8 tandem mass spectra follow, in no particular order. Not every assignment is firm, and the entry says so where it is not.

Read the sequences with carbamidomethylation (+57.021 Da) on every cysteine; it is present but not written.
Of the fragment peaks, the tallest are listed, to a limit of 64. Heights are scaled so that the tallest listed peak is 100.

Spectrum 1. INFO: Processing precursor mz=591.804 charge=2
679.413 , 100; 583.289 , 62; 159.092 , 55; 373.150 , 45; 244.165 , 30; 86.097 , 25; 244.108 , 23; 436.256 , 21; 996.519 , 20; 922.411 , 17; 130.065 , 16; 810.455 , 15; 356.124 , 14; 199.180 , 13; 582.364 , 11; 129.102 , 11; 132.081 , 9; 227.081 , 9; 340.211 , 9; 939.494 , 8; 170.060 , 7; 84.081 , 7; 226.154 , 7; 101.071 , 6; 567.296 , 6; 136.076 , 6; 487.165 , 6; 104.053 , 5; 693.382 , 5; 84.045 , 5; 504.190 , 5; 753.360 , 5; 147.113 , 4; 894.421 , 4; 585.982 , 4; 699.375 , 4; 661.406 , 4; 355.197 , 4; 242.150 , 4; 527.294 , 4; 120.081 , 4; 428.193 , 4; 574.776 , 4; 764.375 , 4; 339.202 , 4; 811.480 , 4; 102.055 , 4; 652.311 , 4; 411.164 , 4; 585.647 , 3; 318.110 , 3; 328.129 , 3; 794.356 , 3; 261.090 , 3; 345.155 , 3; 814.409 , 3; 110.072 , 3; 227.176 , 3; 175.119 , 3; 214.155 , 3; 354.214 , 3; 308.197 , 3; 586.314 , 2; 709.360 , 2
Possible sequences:
1) WGEMPPLQPK, 99%
Calculated mass: 1181.5903 Da; Intensity explained: 76%; Observed mass: 1181.593 Da
Marked peaks:
679.413 , 100 <y6>; 583.289 , 62 <precursor-NH3++>; 159.092 , 55 <immonium W>; 373.150 , 45 <b3>; 244.165 , 30 <y2>; 86.097 , 25 <immonium L/I>; 244.108 , 23 <b2>; 436.256 , 21 <internal PPLQ>; 996.519 , 20 <y9>; 922.411 , 17 <b8-NH3>; 130.065 , 16 <?>; 810.455 , 15 <y7>; 356.124 , 14 <?>; 199.180 , 13 <?>; 582.364 , 11 <y5>; 129.102 , 11 <y1-H2O>; 132.081 , 9 <?>; 227.081 , 9 <?>; 340.211 , 9 <y6++>; 939.494 , 8 <y8>; 170.060 , 7 <?>; 84.081 , 7 <immonium K-NH3>; 226.154 , 7 <y2-H2O>; 101.071 , 6 <immonium Q>; 567.296 , 6 <?>; 136.076 , 6 <?>; 487.165 , 6 <?>; 104.053 , 5 <immonium M>; 693.382 , 5 <?>; 84.045 , 5 <immonium E-H2O>; 504.190 , 5 <b4>; 753.360 , 5 <?>; 147.113 , 4 <y1>; 894.421 , 4 <?>; 585.982 , 4 <?>; 699.375 , 4 <?>; 661.406 , 4 <?>; 355.197 , 4 <y3-NH3>; 242.150 , 4 <internal LQ>; 527.294 , 4 <?>; 120.081 , 4 <?>; 428.193 , 4 <?>; 574.776 , 4 <?>; 764.375 , 4 <?>; 339.202 , 4 <internal PLQ>; 811.480 , 4 <?>; 102.055 , 4 <immonium E>; 652.311 , 4 <?>; 411.164 , 4 <?>; 585.647 , 3 <?>; 318.110 , 3 <internal GEM>; 328.129 , 3 <?>; 794.356 , 3 <?>; 261.090 , 3 <internal EM>; 345.155 , 3 <a3>; 814.409 , 3 <?>; 110.072 , 3 <?>; 227.176 , 3 <?>; 175.119 , 3 <?>; 214.155 , 3 <internal LQ-CO>; 354.214 , 3 <y3-H2O>; 308.197 , 3 <internal PPL>; 586.314 , 2 <?>; 709.360 , 2 <?>

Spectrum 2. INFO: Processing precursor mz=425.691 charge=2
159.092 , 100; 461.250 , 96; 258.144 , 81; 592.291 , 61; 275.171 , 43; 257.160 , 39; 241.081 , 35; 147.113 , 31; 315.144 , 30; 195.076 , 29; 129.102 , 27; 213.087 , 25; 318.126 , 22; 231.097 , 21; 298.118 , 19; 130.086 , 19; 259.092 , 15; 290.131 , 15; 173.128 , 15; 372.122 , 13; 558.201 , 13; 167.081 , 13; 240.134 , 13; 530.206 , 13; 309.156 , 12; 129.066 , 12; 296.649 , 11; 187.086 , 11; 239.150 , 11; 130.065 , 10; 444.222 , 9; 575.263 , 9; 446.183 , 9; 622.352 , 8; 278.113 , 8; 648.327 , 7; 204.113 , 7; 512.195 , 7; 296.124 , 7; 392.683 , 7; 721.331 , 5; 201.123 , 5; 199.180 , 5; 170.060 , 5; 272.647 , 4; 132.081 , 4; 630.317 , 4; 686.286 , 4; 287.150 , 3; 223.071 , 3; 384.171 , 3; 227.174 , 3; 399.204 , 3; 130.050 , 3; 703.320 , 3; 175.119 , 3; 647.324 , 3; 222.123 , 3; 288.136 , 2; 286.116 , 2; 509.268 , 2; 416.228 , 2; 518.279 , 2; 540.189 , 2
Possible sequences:
1) EEMWQK, 99%
Calculated mass: 849.3691 Da; Intensity explained: 70%; Observed mass: 849.367 Da
Marked peaks:
159.092 , 100 <immonium W>; 461.250 , 96 <y3>; 258.144 , 81 <y2-NH3>; 592.291 , 61 <y4>; 275.171 , 43 <y2>; 257.160 , 39 <y2-H2O>; 241.081 , 35 <b2-H2O>; 147.113 , 31 <y1>; 315.144 , 30 <internal WQ>; 195.076 , 29 <?>; 129.102 , 27 <y1-H2O>; 213.087 , 25 <?>; 318.126 , 22 <internal MW>; 231.097 , 21 <a2>; 298.118 , 19 <?>; 130.086 , 19 <y1-NH3>; 259.092 , 15 <b2>; 290.131 , 15 <internal MW-CO>; 173.128 , 15 <?>; 372.122 , 13 <b3-H2O>; 558.201 , 13 <b4-H2O>; 167.081 , 13 <?>; 240.134 , 13 <?>; 530.206 , 13 <?>; 309.156 , 12 <?>; 129.066 , 12 <?>; 296.649 , 11 <y4++>; 187.086 , 11 <?>; 239.150 , 11 <?>; 130.065 , 10 <?>; 444.222 , 9 <y3-NH3>; 575.263 , 9 <y4-NH3>; 446.183 , 9 <internal MWQ>; 622.352 , 8 <?>; 278.113 , 8 <?>; 648.327 , 7 <?>; 204.113 , 7 <?>; 512.195 , 7 <?>; 296.124 , 7 <?>; 392.683 , 7 <?>; 721.331 , 5 <y5>; 201.123 , 5 <?>; 199.180 , 5 <?>; 170.060 , 5 <?>; 272.647 , 4 <?>; 132.081 , 4 <?>; 630.317 , 4 <?>; 686.286 , 4 <?>; 287.150 , 3 <internal WQ-CO>; 223.071 , 3 <?>; 384.171 , 3 <?>; 227.174 , 3 <?>; 399.204 , 3 <?>; 130.050 , 3 <?>; 703.320 , 3 <y5-H2O>; 175.119 , 3 <?>; 647.324 , 3 <?>; 222.123 , 3 <?>; 288.136 , 2 <y4-NH3++>; 286.116 , 2 <?>; 509.268 , 2 <?>; 416.228 , 2 <?>; 518.279 , 2 <?>; 540.189 , 2 <?>

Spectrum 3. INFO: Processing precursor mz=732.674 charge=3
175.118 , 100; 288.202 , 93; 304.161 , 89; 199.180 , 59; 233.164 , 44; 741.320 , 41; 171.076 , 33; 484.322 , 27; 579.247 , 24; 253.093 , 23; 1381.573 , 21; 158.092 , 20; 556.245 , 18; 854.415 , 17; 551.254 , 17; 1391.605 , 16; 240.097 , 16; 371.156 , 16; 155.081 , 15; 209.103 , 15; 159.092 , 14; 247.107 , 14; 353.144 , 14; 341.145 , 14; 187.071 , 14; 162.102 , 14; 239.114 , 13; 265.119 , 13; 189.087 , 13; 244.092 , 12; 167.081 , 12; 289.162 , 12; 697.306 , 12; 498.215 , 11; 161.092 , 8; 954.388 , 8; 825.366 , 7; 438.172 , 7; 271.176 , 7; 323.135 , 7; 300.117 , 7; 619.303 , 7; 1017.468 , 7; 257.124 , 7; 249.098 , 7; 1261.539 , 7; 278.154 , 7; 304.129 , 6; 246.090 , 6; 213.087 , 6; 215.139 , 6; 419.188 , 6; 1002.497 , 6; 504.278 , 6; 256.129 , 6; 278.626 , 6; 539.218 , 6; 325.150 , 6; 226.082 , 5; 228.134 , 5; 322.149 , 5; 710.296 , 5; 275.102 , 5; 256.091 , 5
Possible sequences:
1) IIPGTDAHMNEYIGQHDER, 90%
Calculated mass: 2195.0066 Da; Intensity explained: 41%; Observed mass: 2195.000 Da
Marked peaks:
175.118 , 100 <y1>; 288.202 , 93 <?>; 304.161 , 89 <y2>; 199.180 , 59 <a2>; 233.164 , 44 <?>; 741.320 , 41 <y6>; 171.076 , 33 <?>; 484.322 , 27 <?>; 579.247 , 24 <internal PGTDAH>; 253.093 , 23 <?>; 1381.573 , 21 <?>; 158.092 , 20 <y1-NH3>; 556.245 , 18 <y4>; 854.415 , 17 <y7>; 551.254 , 17 <?>; 1391.605 , 16 <y11>; 240.097 , 16 <?>; 371.156 , 16 <internal PGTD>; 155.081 , 15 <?>; 209.103 , 15 <?>; 159.092 , 14 <?>; 247.107 , 14 <?>; 353.144 , 14 <?>; 341.145 , 14 <?>; 187.071 , 14 <?>; 162.102 , 14 <?>; 239.114 , 13 <?>; 265.119 , 13 <?>; 189.087 , 13 <?>; 244.092 , 12 <?>; 167.081 , 12 <?>; 289.162 , 12 <?>; 697.306 , 12 <?>; 498.215 , 11 <?>; 161.092 , 8 <?>; 954.388 , 8 <?>; 825.366 , 7 <?>; 438.172 , 7 <internal GQHD>; 271.176 , 7 <?>; 323.135 , 7 <?>; 300.117 , 7 <?>; 619.303 , 7 <?>; 1017.468 , 7 <y8>; 257.124 , 7 <?>; 249.098 , 7 <?>; 1261.539 , 7 <?>; 278.154 , 7 <?>; 304.129 , 6 <?>; 246.090 , 6 <?>; 213.087 , 6 <?>; 215.139 , 6 <?>; 419.188 , 6 <y3>; 1002.497 , 6 <?>; 504.278 , 6 <?>; 256.129 , 6 <internal PGT>; 278.626 , 6 <y4++>; 539.218 , 6 <y4-NH3>; 325.150 , 6 <?>; 226.082 , 5 <?>; 228.134 , 5 <?>; 322.149 , 5 <?>; 710.296 , 5 <?>; 275.102 , 5 <?>; 256.091 , 5 <?>

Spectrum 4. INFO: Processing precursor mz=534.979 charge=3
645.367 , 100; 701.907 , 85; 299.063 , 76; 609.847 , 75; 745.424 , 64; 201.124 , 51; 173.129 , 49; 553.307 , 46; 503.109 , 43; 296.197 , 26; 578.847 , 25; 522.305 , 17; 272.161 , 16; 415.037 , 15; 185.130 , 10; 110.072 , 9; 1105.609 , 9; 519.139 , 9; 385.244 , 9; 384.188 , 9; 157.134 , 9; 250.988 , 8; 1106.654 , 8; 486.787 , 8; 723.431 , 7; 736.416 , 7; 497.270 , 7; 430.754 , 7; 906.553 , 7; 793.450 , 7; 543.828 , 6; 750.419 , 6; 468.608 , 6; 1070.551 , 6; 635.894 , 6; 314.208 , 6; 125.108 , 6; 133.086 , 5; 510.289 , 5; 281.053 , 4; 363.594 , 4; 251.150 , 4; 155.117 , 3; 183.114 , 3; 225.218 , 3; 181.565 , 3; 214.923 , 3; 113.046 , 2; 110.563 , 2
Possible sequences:
1) LSLAISASHLILHID, 99%
Calculated mass: 1601.9141 Da; Intensity explained: 68%; Observed mass: 1601.915 Da
Marked peaks:
645.367 , 100 <y12++>; 701.907 , 85 <y13++>; 299.063 , 76 <?>; 609.847 , 75 <y11++>; 745.424 , 64 <y14++>; 201.124 , 51 <b2>; 173.129 , 49 <a2>; 553.307 , 46 <y10++>; 503.109 , 43 <?>; 296.197 , 26 <b3-H2O>; 578.847 , 25 <?>; 522.305 , 17 <?>; 272.161 , 16 <internal SLA>; 415.037 , 15 <?>; 185.130 , 10 <internal LA>; 110.072 , 9 <immonium H>; 1105.609 , 9 <y10>; 519.139 , 9 <?>; 385.244 , 9 <b4>; 384.188 , 9 <y3>; 157.134 , 9 <internal LA-CO>; 250.988 , 8 <?>; 1106.654 , 8 <b11>; 486.787 , 8 <?>; 723.431 , 7 <?>; 736.416 , 7 <y14-H2O++>; 497.270 , 7 <y4>; 430.754 , 7 <y7++>; 906.553 , 7 <?>; 793.450 , 7 <?>; 543.828 , 6 <?>; 750.419 , 6 <?>; 468.608 , 6 <?>; 1070.551 , 6 <?>; 635.894 , 6 <?>; 314.208 , 6 <b3>; 125.108 , 6 <?>; 133.086 , 5 <?>; 510.289 , 5 <?>; 281.053 , 4 <?>; 363.594 , 4 <?>; 251.150 , 4 <internal HL>; 155.117 , 3 <?>; 183.114 , 3 <b2-H2O>; 225.218 , 3 <?>; 181.565 , 3 <?>; 214.923 , 3 <?>; 113.046 , 2 <?>; 110.563 , 2 <?>

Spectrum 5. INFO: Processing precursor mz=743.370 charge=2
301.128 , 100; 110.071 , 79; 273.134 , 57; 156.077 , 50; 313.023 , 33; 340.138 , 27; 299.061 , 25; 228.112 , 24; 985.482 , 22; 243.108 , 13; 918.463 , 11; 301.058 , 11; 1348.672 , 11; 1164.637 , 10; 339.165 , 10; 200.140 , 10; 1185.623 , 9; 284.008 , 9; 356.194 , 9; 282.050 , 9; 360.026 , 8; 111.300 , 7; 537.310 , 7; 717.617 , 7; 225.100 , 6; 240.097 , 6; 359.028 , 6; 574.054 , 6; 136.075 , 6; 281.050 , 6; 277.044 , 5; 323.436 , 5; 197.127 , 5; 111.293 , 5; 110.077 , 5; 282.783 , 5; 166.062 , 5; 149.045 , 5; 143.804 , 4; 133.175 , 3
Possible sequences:
1) HYSLSLTAEQLSH, 99%
Calculated mass: 1484.7260 Da; Intensity explained: 56%; Observed mass: 1484.725 Da
Marked peaks:
301.128 , 100 <b2>; 110.071 , 79 <immonium H>; 273.134 , 57 <a2>; 156.077 , 50 <y1>; 313.023 , 33 <?>; 340.138 , 27 <?>; 299.061 , 25 <?>; 228.112 , 24 <?>; 985.482 , 22 <y9>; 243.108 , 13 <y2>; 918.463 , 11 <?>; 301.058 , 11 <?>; 1348.672 , 11 <y12>; 1164.637 , 10 <?>; 339.165 , 10 <?>; 200.140 , 10 <?>; 1185.623 , 9 <y11>; 284.008 , 9 <?>; 356.194 , 9 <y3>; 282.050 , 9 <?>; 360.026 , 8 <?>; 111.300 , 7 <?>; 537.310 , 7 <?>; 717.617 , 7 <?>; 225.100 , 6 <y2-H2O>; 240.097 , 6 <?>; 359.028 , 6 <?>; 574.054 , 6 <?>; 136.075 , 6 <immonium Y>; 281.050 , 6 <?>; 277.044 , 5 <?>; 323.436 , 5 <?>; 197.127 , 5 <?>; 111.293 , 5 <?>; 110.077 , 5 <?>; 282.783 , 5 <?>; 166.062 , 5 <?>; 149.045 , 5 <?>; 143.804 , 4 <?>; 133.175 , 3 <?>

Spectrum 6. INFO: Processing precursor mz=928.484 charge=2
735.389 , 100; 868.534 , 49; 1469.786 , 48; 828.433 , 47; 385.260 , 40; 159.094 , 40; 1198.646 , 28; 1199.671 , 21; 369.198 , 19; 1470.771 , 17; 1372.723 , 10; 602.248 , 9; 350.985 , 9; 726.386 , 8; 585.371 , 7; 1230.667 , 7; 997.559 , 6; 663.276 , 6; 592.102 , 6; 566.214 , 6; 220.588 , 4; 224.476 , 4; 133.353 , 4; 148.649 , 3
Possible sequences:
1) ISWPSSGGSEPSVTVPLR, 90%
Calculated mass: 1854.9476 Da; Intensity explained: 80%; Observed mass: 1854.953 Da
Marked peaks:
735.389 , 100 <y15++>; 868.534 , 49 <y8>; 1469.786 , 48 <y15>; 828.433 , 47 <y16++>; 385.260 , 40 <y3>; 159.094 , 40 <immonium W>; 1198.646 , 28 <y12>; 1199.671 , 21 <?>; 369.198 , 19 <b3-H2O>; 1470.771 , 17 <?>; 1372.723 , 10 <y14>; 602.248 , 9 <?>; 350.985 , 9 <?>; 726.386 , 8 <y15-H2O++>; 585.371 , 7 <y5>; 1230.667 , 7 <?>; 997.559 , 6 <?>; 663.276 , 6 <?>; 592.102 , 6 <?>; 566.214 , 6 <?>; 220.588 , 4 <?>; 224.476 , 4 <?>; 133.353 , 4 <?>; 148.649 , 3 <?>

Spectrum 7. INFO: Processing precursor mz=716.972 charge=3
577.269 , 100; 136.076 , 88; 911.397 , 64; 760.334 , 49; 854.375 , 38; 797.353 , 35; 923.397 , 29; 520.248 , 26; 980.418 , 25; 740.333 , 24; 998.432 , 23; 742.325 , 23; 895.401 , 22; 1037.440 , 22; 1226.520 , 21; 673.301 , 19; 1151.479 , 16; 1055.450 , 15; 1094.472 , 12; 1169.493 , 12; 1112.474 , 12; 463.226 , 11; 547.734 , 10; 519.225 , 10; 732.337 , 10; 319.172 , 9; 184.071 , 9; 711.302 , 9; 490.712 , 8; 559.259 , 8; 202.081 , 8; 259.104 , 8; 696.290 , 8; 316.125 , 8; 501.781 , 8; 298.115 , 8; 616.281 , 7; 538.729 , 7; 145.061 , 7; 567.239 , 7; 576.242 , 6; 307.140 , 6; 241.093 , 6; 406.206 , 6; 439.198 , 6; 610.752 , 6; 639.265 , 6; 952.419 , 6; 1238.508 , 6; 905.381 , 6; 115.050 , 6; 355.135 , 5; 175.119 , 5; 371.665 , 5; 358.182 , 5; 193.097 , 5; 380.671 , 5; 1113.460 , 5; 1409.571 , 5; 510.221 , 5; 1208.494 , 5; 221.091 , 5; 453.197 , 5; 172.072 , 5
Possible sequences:
1) SGGRSGSGGGYGGGSGGGGYSGGSGGR, 75%
2) SGGRSGSGGGYGGGGSGGGYSGGSGGR, 20%
Observed mass: 2147.894 Da
Marked peaks, taking the likeliest candidate:
577.269 , 100 <y7>; 136.076 , 88 <immonium Y>; 911.397 , 64 <y11>; 760.334 , 49 <b10>; 854.375 , 38 <y10>; 797.353 , 35 <y9>; 923.397 , 29 <b11>; 520.248 , 26 <?>; 980.418 , 25 <b12>; 740.333 , 24 <y8>; 998.432 , 23 <?>; 742.325 , 23 <b10-H2O>; 895.401 , 22 <a11>; 1037.440 , 22 <b13>; 1226.520 , 21 <y16>; 673.301 , 19 <?>; 1151.479 , 16 <y15-H2O>; 1055.450 , 15 <y13>; 1094.472 , 12 <?>; 1169.493 , 12 <y15>; 1112.474 , 12 <y14>; 463.226 , 11 <?>; 547.734 , 10 <b14++>; 519.225 , 10 <b13++>; 732.337 , 10 <a10>; 319.172 , 9 <?>; 184.071 , 9 <b3-H2O>; 711.302 , 9 <precursor-NH3+++>; 490.712 , 8 <b12++>; 559.259 , 8 <y7-H2O>; 202.081 , 8 <b3>; 259.104 , 8 <internal GSGG>; 696.290 , 8 <b19-H2O++>; 316.125 , 8 <?>; 501.781 , 8 <?>; 298.115 , 8 <?>; 616.281 , 7 <?>; 538.729 , 7 <b14-H2O++>; 145.061 , 7 <b2>; 567.239 , 7 <?>; 576.242 , 6 <y15-H2O++>; 307.140 , 6 <?>; 241.093 , 6 <?>; 406.206 , 6 <?>; 439.198 , 6 <?>; 610.752 , 6 <b16-H2O++>; 639.265 , 6 <b17-H2O++>; 952.419 , 6 <a12>; 1238.508 , 6 <b16>; 905.381 , 6 <b11-H2O>; 115.050 , 6 <internal GG>; 355.135 , 5 <?>; 175.119 , 5 <y1>; 371.665 , 5 <b10-H2O++>; 358.182 , 5 <b4>; 193.097 , 5 <internal GY-CO>; 380.671 , 5 <b10++>; 1113.460 , 5 <?>; 1409.571 , 5 <b19>; 510.221 , 5 <b13-H2O++>; 1208.494 , 5 <y16-H2O>; 221.091 , 5 <internal GY>; 453.197 , 5 <b11-H2O++>; 172.072 , 5 <internal GGG>

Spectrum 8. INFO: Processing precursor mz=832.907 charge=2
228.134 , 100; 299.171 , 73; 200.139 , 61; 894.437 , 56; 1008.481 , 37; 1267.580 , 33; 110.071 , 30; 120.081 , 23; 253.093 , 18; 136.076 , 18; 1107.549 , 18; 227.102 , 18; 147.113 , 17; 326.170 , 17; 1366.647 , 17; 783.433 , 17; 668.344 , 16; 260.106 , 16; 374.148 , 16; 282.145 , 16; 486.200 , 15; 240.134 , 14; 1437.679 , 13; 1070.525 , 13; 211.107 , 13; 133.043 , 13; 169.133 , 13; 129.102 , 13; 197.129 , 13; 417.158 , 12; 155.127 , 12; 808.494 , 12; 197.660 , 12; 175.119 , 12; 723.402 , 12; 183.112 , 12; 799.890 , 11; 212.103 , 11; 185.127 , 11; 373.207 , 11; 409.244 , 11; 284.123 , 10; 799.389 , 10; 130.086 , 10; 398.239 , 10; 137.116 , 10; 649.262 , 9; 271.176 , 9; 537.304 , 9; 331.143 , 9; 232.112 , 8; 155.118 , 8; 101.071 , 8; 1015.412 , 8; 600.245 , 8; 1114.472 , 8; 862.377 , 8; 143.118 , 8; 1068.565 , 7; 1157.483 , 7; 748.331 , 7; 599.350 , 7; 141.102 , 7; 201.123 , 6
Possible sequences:
1) NLAVCVNPEMQYVK, 99%
Calculated mass: 1663.8062 Da; Intensity explained: 65%; Observed mass: 1663.799 Da
Marked peaks:
228.134 , 100 <b2>; 299.171 , 73 <b3>; 200.139 , 61 <a2>; 894.437 , 56 <y7>; 1008.481 , 37 <y8>; 1267.580 , 33 <y10>; 110.071 , 30 <?>; 120.081 , 23 <?>; 253.093 , 18 <?>; 136.076 , 18 <immonium Y>; 1107.549 , 18 <y9>; 227.102 , 18 <internal PE>; 147.113 , 17 <y1>; 326.170 , 17 <?>; 1366.647 , 17 <y11>; 783.433 , 17 <?>; 668.344 , 16 <y5>; 260.106 , 16 <internal VC>; 374.148 , 16 <internal CVN>; 282.145 , 16 <b3-NH3>; 486.200 , 15 <internal PEMQ>; 240.134 , 14 <?>; 1437.679 , 13 <y12>; 1070.525 , 13 <?>; 211.107 , 13 <b2-NH3>; 133.043 , 13 <immonium C(cam)>; 169.133 , 13 <?>; 129.102 , 13 <y1-H2O>; 197.129 , 13 <?>; 417.158 , 12 <?>; 155.127 , 12 <?>; 808.494 , 12 <?>; 197.660 , 12 <?>; 175.119 , 12 <?>; 723.402 , 12 <?>; 183.112 , 12 <?>; 799.890 , 11 <?>; 212.103 , 11 <internal NP>; 185.127 , 11 <internal LA>; 373.207 , 11 <?>; 409.244 , 11 <y3>; 284.123 , 10 <?>; 799.389 , 10 <?>; 130.086 , 10 <y1-NH3>; 398.239 , 10 <b4>; 137.116 , 10 <?>; 649.262 , 9 <internal PEMQY>; 271.176 , 9 <a3>; 537.304 , 9 <y4>; 331.143 , 9 <internal AVC>; 232.112 , 8 <internal VC-CO>; 155.118 , 8 <?>; 101.071 , 8 <immonium Q>; 1015.412 , 8 <?>; 600.245 , 8 <?>; 1114.472 , 8 <?>; 862.377 , 8 <?>; 143.118 , 8 <?>; 1068.565 , 7 <?>; 1157.483 , 7 <?>; 748.331 , 7 <internal PEMQYV>; 599.350 , 7 <?>; 141.102 , 7 <?>; 201.123 , 6 <?>

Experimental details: Organism(s): Homo sapiens. Fragmentation | HCD.